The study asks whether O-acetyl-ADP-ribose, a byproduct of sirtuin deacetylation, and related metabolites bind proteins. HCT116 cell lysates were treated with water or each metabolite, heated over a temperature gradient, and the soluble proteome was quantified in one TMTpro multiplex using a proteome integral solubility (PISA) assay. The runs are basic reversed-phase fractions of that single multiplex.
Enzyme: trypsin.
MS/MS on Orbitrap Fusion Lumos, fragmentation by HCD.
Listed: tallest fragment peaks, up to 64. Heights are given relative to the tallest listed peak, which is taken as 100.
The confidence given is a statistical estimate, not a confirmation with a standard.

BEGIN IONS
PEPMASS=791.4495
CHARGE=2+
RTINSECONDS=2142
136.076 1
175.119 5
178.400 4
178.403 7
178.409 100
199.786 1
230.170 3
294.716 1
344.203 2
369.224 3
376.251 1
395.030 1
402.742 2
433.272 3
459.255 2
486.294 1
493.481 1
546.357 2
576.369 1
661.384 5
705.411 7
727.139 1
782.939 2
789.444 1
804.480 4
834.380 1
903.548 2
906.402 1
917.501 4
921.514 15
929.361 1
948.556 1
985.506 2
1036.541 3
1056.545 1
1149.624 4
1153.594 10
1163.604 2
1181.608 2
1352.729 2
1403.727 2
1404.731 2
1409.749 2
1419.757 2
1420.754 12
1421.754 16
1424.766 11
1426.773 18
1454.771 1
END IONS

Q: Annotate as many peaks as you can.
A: 136.08 (imm Y), 175.12 (y1), 433.27 (b1), 546.36 (b2), 661.38 (b3), 782.94 (precursor-NH3++), 789.44 (b4), 917.50 (b5), 921.51 (y7), 1036.54 (y8), 1149.62 (y9), 1163.60 (b7-H2O), 1181.61 (b7)

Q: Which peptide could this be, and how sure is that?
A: (tmtpro)-QLDQQYTILR
Assignment confidence: confident, 99%

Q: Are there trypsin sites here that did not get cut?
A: Missed cleavages: none.